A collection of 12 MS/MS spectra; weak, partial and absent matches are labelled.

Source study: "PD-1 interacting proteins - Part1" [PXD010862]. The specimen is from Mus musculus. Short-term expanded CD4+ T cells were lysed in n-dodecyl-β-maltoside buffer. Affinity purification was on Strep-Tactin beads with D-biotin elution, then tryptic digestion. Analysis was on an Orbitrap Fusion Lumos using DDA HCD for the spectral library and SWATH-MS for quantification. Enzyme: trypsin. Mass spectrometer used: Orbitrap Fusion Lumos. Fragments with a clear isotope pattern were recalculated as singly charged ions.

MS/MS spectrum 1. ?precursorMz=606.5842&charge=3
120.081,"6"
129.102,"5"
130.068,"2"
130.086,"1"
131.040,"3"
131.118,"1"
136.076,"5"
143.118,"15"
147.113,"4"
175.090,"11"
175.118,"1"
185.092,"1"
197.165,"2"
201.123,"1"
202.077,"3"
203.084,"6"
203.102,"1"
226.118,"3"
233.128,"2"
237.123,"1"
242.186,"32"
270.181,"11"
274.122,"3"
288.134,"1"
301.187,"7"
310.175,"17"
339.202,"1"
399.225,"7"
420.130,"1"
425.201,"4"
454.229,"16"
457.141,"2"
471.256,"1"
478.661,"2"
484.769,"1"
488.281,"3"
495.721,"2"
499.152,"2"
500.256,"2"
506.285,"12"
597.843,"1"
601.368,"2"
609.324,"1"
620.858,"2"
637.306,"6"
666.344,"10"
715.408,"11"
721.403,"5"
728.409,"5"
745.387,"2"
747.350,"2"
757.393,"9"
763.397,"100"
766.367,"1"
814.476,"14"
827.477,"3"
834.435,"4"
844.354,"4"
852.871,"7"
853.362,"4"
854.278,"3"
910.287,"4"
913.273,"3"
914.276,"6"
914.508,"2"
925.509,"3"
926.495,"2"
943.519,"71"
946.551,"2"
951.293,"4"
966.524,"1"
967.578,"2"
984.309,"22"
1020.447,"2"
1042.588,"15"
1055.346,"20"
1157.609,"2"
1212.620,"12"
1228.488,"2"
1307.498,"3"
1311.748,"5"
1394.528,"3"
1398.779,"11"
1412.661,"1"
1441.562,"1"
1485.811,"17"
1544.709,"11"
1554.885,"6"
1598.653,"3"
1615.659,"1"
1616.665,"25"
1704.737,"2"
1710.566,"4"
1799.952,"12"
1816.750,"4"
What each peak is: {"129.102": "y1-H2O", "130.086": "y1-NH3", "136.076": "imm. Y", "147.113": "y1", "175.090": "a2", "203.084": "b2", "226.118": "internal-APG", "310.175": "y2", "339.202": "internal-PGAL", "425.201": "y3", "454.229": "internal-PGALD", "609.324": "y5", "666.344": "y6", "745.387": "y7-H2O", "763.397": "y7", "834.435": "y8", "913.273": "b8", "984.309": "b9", "1055.346": "b10", "1615.659": "y15"}
Matches:
- MAPYQGPDAAPGALDYK and an iron(III) ion in place of three protons (+52.911 Da), position not fixed by the fragments (highly likely, 90%)

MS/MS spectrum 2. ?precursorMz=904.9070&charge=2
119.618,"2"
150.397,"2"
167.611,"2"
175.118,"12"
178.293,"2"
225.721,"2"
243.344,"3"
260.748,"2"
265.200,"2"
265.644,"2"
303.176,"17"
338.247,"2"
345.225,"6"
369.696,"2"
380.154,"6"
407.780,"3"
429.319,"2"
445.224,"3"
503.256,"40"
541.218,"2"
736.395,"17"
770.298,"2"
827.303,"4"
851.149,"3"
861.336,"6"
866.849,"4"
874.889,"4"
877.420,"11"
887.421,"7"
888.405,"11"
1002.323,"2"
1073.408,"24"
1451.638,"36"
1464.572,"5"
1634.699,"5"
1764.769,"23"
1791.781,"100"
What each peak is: {"175.118": "y1", "345.225": "y3", "736.395": "y6", "1073.408": "b9", "1451.638": "y12", "1464.572": "b12", "1634.699": "b14"}
Matches:
- NKDQGTYEDYVEGLR and a sodium ion in place of a proton (+21.982 Da), position not fixed by the fragments (less likely, 30%)

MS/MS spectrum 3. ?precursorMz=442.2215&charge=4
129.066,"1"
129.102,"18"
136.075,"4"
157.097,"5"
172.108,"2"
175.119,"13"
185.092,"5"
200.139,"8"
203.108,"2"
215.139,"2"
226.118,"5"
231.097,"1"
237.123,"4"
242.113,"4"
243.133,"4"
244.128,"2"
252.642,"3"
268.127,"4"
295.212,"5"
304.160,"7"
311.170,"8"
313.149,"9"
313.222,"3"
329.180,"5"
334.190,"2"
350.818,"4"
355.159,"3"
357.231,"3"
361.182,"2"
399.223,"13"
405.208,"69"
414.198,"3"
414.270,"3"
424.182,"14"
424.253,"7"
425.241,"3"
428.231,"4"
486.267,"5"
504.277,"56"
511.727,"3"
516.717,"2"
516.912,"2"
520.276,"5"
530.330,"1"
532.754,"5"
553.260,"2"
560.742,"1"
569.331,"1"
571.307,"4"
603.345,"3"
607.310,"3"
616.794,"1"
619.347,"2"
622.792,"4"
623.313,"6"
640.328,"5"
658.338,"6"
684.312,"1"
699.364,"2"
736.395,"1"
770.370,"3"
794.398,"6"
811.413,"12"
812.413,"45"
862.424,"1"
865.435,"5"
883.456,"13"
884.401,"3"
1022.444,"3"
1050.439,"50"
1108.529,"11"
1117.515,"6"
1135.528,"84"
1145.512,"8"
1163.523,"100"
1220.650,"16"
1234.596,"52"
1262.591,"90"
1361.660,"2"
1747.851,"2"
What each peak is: {"129.066": "internal-GA", "157.097": "internal-SP-CO", "175.119": "y1", "185.092": "internal-SP", "200.139": "b2", "203.108": "y3 2+", "215.139": "internal-IE-CO", "226.118": "internal-PGA", "231.097": "internal-TE", "242.113": "internal-SPG", "243.133": "internal-IE", "244.128": "y4-NH3 2+", "252.642": "y4 2+", "295.212": "b3-H2O", "304.160": "y2", "313.149": "internal-SPGA", "313.222": "b3", "405.208": "y3", "424.253": "b4-H2O", "425.241": "b4-NH3", "486.267": "y4-H2O", "504.277": "y4", "516.717": "b10-H2O 2+", "571.307": "b5", "603.345": "y5", "622.792": "b12-H2O 2+", "640.328": "b6-H2O", "658.338": "b6", "794.398": "b8-H2O", "812.413": "b8", "865.435": "b9-H2O", "883.456": "b9", "1022.444": "a10", "1050.439": "b10", "1108.529": "y10", "1135.528": "a11", "1145.512": "b11-H2O", "1163.523": "b11", "1234.596": "a12", "1262.591": "b12", "1361.660": "b13"}
Matches:
- AKIEESPGAELVVTER plus a calcium ion in place of two protons (+37.947 Da), site not determined (highly likely, 90%)

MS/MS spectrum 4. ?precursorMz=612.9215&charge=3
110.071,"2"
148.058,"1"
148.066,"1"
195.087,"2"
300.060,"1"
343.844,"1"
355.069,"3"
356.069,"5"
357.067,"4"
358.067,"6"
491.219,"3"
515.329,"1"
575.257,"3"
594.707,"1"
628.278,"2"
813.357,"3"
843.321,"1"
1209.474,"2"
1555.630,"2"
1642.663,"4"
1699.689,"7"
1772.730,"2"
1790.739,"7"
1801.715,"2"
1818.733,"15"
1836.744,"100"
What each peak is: {"110.071": "imm. H", "195.087": "b2", "491.219": "y5", "628.278": "y6", "813.357": "y8", "843.321": "b10-H2O", "1209.474": "b13", "1555.630": "y16", "1642.663": "y17", "1699.689": "y18", "1836.744": "p"}
Matches:
- HGSSSGSSSSYGQHGS(+27.99)GSR (less likely, 20%)
- HGSSSGSSSSYGQHGSGS(+27.99)R (less likely, 20%)
These differ only in where the modification sits.

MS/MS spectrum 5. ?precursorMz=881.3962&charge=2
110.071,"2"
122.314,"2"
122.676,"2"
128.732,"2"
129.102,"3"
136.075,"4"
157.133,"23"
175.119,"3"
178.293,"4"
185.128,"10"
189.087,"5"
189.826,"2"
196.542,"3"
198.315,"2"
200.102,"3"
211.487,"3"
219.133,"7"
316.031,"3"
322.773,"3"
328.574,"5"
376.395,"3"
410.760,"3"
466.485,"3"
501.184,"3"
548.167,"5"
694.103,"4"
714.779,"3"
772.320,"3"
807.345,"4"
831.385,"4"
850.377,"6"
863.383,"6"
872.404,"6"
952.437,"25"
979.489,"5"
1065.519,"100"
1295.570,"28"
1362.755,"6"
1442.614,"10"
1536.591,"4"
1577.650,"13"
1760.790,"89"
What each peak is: {"110.071": "imm. H", "157.133": "a2", "185.128": "b2", "189.087": "internal-TS", "219.133": "y2", "772.320": "b14 2+", "807.345": "b15-NH3 2+", "863.383": "b8-H2O", "952.437": "b9", "1065.519": "b10", "1295.570": "b12", "1442.614": "b13", "1577.650": "y14"}
Matches:
- AISDELDHALN(+0.98)DM(+15.99)TSI (about even, 55%)

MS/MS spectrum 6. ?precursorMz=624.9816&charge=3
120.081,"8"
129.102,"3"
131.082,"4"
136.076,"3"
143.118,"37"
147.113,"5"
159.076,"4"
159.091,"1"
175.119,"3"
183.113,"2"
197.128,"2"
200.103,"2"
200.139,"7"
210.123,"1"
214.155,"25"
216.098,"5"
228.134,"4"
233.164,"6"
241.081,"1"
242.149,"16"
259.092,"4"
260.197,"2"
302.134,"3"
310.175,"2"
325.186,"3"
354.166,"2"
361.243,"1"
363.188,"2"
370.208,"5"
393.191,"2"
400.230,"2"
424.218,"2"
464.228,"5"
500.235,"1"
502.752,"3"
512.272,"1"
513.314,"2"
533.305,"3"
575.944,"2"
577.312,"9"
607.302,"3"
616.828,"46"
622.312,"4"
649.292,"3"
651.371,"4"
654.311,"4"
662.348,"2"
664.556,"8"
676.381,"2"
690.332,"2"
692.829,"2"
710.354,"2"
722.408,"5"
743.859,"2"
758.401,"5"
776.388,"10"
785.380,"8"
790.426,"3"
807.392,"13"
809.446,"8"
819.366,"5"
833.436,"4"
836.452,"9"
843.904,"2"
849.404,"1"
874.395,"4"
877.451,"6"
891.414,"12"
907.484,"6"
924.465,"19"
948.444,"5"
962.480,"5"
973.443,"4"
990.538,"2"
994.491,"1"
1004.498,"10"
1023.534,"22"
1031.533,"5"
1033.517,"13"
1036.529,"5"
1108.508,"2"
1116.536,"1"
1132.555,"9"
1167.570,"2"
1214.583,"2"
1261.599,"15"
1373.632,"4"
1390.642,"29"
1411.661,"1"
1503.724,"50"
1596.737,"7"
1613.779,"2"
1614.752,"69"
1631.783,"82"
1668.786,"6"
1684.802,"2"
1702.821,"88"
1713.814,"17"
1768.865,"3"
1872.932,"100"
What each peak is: {"143.118": "a1", "175.119": "y1", "200.103": "internal-AQ", "214.155": "a2", "241.081": "internal-EE-H2O", "242.149": "b2", "259.092": "internal-EE", "370.208": "b3", "500.235": "internal-QLEE", "502.752": "y8 2+", "533.305": "y4", "662.348": "y5", "743.859": "y12-NH3 2+", "776.388": "y6", "807.392": "y13-H2O 2+", "874.395": "y7-NH3", "891.414": "y7", "1004.498": "y8", "1132.555": "y9", "1261.599": "y10", "1390.642": "y11", "1503.724": "y12", "1613.779": "y13-H2O", "1614.752": "y13-NH3", "1631.783": "y13", "1684.802": "y14-H2O", "1702.821": "y14", "1872.932": "p"}
Matches:
- (+57.02)-IAQLEEQLDNETKER (more likely than not, 75%)

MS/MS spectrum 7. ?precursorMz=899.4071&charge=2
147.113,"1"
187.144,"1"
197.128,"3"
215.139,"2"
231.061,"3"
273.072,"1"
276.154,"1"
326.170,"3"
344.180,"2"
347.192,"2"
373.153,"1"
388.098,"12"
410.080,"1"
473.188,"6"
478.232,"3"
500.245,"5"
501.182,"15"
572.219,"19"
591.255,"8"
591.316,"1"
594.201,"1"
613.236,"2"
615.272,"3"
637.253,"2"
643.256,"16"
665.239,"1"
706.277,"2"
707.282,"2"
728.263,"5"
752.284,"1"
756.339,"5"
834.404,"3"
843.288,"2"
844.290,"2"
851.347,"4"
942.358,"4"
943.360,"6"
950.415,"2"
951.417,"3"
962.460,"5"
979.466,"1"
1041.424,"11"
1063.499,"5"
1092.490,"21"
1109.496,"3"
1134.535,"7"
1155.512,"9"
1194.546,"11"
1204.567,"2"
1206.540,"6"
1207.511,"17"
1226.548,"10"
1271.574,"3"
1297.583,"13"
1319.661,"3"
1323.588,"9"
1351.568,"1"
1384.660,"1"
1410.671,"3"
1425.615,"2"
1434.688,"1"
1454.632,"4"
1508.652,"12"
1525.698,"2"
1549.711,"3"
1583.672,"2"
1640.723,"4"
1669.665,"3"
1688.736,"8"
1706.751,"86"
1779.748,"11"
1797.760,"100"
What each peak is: {"147.113": "y1", "187.144": "a2", "197.128": "b2-H2O", "215.139": "b2", "276.154": "y2", "326.170": "b3-H2O", "344.180": "b3", "347.192": "y3", "478.232": "y4", "591.316": "y5", "834.404": "y7", "962.460": "y8", "1194.546": "y10", "1323.588": "y11", "1454.632": "y12", "1583.672": "y13"}
Matches:
- LTEMETMQS(+27.99)QLMAEK (about even, 40%)

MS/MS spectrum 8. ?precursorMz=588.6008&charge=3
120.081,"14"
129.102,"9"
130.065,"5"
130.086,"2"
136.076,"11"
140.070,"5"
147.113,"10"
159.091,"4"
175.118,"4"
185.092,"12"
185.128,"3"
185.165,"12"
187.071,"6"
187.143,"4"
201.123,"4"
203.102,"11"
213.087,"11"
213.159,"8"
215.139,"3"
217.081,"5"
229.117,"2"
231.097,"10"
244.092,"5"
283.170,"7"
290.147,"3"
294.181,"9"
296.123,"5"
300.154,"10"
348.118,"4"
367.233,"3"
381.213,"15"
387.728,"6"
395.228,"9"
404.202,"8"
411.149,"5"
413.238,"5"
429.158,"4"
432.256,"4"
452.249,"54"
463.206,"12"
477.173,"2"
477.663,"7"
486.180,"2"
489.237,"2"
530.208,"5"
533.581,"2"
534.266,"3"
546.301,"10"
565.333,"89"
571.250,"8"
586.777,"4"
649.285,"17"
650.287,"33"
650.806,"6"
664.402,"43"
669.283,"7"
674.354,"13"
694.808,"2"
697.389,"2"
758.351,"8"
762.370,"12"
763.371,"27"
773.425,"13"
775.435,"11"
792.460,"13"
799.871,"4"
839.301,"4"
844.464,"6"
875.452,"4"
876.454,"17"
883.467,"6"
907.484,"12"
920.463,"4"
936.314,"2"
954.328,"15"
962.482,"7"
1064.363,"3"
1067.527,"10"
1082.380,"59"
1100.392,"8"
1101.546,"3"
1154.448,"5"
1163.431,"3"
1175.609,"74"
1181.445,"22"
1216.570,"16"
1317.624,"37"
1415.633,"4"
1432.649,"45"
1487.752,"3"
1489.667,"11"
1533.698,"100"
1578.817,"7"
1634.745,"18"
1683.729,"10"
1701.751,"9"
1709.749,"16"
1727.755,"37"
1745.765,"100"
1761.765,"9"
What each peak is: {"120.081": "imm. F", "129.102": "y1-H2O", "130.086": "y1-NH3", "147.113": "y1", "185.128": "internal-IA", "185.165": "internal-VI-CO", "187.071": "internal-AD", "203.102": "a2", "213.087": "b2-H2O", "213.159": "internal-VI", "217.081": "internal-TD", "231.097": "b2", "244.092": "internal-DQ", "283.170": "y5 2+", "294.181": "y2", "381.213": "y3", "387.728": "y7-H2O 2+", "411.149": "internal-TD(+21.98)TA", "429.158": "b4-H2O", "452.249": "y4", "530.208": "b5-H2O", "565.333": "y5", "650.806": "y12-NH3 2+", "664.402": "y6", "758.351": "y14-H2O 2+", "775.435": "y7-NH3", "792.460": "y7", "839.301": "b8-H2O", "907.484": "y8", "954.328": "b9-H2O", "1082.380": "b10-H2O", "1100.392": "b10", "1181.445": "b11-H2O", "1216.570": "y11", "1317.624": "y12", "1415.633": "y13-NH3", "1432.649": "y13", "1533.698": "y14", "1634.745": "y15"}
Matches:
- ETTDTDTADQVIASFK and a sodium ion in place of a proton (+21.982 Da), position not fixed by the fragments (highly likely, 90%)

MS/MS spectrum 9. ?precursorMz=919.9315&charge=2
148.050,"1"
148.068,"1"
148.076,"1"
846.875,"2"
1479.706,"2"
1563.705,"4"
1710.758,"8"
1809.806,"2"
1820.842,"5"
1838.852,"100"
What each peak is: {"846.875": "b15 2+", "1479.706": "y13", "1563.705": "b14", "1838.852": "p"}
Matches:
- MLDAEDIVNTARPDEK plus a sodium ion in place of a proton (+21.982 Da), site not determined (about even, 40%)

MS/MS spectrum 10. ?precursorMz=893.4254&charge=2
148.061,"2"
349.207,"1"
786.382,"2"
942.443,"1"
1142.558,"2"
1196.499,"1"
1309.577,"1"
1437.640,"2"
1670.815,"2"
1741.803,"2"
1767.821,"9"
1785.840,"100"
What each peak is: {"349.207": "y3", "786.382": "y14 2+", "942.443": "y8", "1142.558": "y10", "1196.499": "b11", "1309.577": "b12", "1437.640": "b13", "1670.815": "y15", "1785.840": "p"}
Matches:
- DVQDSVTVSNEIQTTK and a sodium ion in place of a proton (+21.982 Da), position not fixed by the fragments (about even, 40%)

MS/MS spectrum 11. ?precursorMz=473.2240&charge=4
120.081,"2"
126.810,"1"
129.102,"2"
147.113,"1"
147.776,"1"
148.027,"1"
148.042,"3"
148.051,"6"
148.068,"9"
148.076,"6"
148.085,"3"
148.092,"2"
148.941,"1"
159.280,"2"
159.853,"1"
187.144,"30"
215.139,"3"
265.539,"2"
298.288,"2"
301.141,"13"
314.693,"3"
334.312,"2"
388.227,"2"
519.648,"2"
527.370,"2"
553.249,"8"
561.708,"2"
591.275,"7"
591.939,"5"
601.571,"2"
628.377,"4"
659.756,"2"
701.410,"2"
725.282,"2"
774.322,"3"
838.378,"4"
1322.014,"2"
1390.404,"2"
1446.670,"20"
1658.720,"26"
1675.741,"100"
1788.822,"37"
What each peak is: {"129.102": "y1-H2O", "147.113": "y1", "187.144": "a2", "215.139": "b2", "659.756": "b10 2+", "838.378": "y13 2+", "1446.670": "y11", "1658.720": "y13-NH3", "1675.741": "y13", "1788.822": "y14"}
Matches:
- TLNDMRQEYEQLIAK, carrying a calcium ion in place of two protons (+37.947 Da) at an undetermined site (about even, 40%)

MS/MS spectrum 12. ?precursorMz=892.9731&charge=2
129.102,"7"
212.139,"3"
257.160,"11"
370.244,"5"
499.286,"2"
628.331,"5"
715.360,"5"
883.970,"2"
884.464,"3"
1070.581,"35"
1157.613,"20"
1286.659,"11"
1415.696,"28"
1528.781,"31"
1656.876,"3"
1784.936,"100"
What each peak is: {"257.160": "b2", "370.244": "b3", "499.286": "b4", "628.331": "b5", "715.360": "b6", "883.970": "p-H2O 2+", "884.464": "p-NH3 2+", "1070.581": "y10", "1157.613": "y11", "1286.659": "y12", "1415.696": "y13", "1528.781": "y14", "1656.876": "y15", "1784.936": "p"}
Matches:
- (+57.02)-AKIEESPGAELVVTER (less likely, 35%)